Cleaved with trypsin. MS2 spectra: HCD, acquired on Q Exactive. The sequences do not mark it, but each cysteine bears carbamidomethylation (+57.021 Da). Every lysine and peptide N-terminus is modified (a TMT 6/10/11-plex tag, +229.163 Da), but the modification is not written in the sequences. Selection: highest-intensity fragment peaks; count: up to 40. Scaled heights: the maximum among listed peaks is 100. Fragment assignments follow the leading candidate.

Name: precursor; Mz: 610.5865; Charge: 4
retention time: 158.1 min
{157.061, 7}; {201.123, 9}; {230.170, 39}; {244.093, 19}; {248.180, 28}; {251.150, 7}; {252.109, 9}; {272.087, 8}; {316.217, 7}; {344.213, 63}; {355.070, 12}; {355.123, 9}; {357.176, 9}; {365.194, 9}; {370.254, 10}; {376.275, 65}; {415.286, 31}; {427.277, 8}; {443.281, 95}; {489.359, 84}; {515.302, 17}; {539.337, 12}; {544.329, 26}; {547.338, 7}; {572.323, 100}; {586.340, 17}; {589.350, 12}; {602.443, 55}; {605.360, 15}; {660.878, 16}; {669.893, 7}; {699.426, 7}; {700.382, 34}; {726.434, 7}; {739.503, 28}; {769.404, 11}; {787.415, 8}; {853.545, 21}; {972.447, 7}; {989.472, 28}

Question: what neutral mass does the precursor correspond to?
With 1.00728 as the proton mass, (m/z − 1.00728) × 4 = 2438.317 Da.

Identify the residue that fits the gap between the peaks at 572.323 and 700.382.
The difference is 128.059, which corresponds to glutamine (Q), residue mass 128.059.

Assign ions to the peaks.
[(376.275, "y1 +K"), (489.359, "y2 +L"), (602.443, "y3 +L"), (739.503, "y4 +H"), (370.254, "y4^2"), (853.545, "y5 +N"), (427.277, "y5^2"), (605.360, "y8^2 +DQL"), (344.213, "b1 +N"), (443.281, "b2 +V"), (572.323, "b3 +E"), (700.382, "b4 +Q"), (787.415, "b5 +S"), (989.472, "b7 +SD"), (539.337, "y7-17^2"), (660.878, "y9-17^2"), (769.404, "b5-18"), (972.447, "b7-17"), (316.217, "a1"), (415.286, "a2"), (544.329, "a3"), (244.093, "int(QD)"), (251.150, "int(HL)"), (252.109, "int(NH)"), (357.176, "int(VEQ)"), (365.194, "int(LNH)"), (230.170, "cleaved tag")]

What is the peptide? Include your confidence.
NVEQSSDLQDQLNHLLK [near certain]